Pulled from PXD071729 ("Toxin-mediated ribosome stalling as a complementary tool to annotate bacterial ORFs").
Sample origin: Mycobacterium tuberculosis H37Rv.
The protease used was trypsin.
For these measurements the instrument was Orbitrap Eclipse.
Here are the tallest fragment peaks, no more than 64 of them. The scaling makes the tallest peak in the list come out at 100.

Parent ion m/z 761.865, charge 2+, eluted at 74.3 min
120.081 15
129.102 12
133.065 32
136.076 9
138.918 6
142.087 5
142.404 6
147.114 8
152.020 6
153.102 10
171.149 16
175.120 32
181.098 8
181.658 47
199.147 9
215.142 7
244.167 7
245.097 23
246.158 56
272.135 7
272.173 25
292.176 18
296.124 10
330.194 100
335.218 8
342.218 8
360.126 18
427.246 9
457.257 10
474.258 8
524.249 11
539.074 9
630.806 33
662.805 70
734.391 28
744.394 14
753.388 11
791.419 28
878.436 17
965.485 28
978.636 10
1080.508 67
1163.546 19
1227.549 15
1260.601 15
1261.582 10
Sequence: VVPM(ox)DSSGPIYDAR (confident)
Mods: oxidation on M4
Theoretical neutral mass: 1521.7133 Da
Share of listed intensity explained: 54%
Bond coverage: 10 of 13
Source protein: Probable endopeptidase Rv2190c (Rv2190c, P9WHU3)
Organism: Mycobacterium tuberculosis
Observed mass: 1521.715 Da
Peak labels: Imm-Y = 136.076, a2 = 171.149, y1 = 175.120, b2 = 199.147, int. PM(ox) = 245.097, y2 = 246.158, int. PM(ox)D = 360.126, y4 = 524.249, y12-CH4SO(2+) = 630.806, y12(2+) = 662.805, y6 = 734.391, y7 = 791.419, y8 = 878.436, y9 = 965.485, y10 = 1080.508, y11-CH4SO = 1163.546, y11 = 1227.549, y12-CH4SO = 1260.601